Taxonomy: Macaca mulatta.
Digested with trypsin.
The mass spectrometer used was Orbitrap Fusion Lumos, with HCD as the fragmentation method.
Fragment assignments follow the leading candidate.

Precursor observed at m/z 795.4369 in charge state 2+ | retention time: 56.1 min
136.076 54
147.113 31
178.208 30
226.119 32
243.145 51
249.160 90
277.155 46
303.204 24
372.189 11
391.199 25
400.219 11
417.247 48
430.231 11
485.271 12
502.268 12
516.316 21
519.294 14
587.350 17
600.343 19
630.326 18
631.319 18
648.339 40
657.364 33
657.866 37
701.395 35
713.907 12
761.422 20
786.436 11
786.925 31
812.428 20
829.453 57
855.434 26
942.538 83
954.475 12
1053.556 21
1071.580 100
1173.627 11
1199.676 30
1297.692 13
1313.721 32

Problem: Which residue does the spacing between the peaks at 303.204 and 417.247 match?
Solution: They sit 114.043 apart, and that matches asparagine (N) (residue mass 114.043).

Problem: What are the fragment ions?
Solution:
m/z 1071.580: y10
m/z 249.160: a2
m/z 942.538: y9
m/z 829.453: y8
m/z 136.076: immonium Y
m/z 243.145: internal NK
m/z 417.247: y4
m/z 277.155: b2
m/z 648.339: b5
m/z 657.866: y12 2+ M+1
m/z 701.395: y7
m/z 657.364: y12 2+
m/z 1313.721: y12
m/z 147.113: y1
m/z 786.925: precursor-NH3 2+
m/z 1199.676: y11
m/z 391.199: b3
m/z 303.204: y3
m/z 516.316: y5
m/z 761.422: b6
m/z 812.428: y8-NH3
m/z 600.343: y11 2+
m/z 630.326: b5-H2O
m/z 587.350: y6
m/z 519.294: b4
m/z 485.271: internal LNKE
m/z 502.268: b8 2+
m/z 713.907: y13 2+
m/z 1173.627: b10
m/z 372.189: internal NKE
m/z 400.219: y4-NH3
m/z 786.436: precursor-H2O 2+

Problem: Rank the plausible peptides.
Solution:
  YLNKEIQNAVNGVK [99%]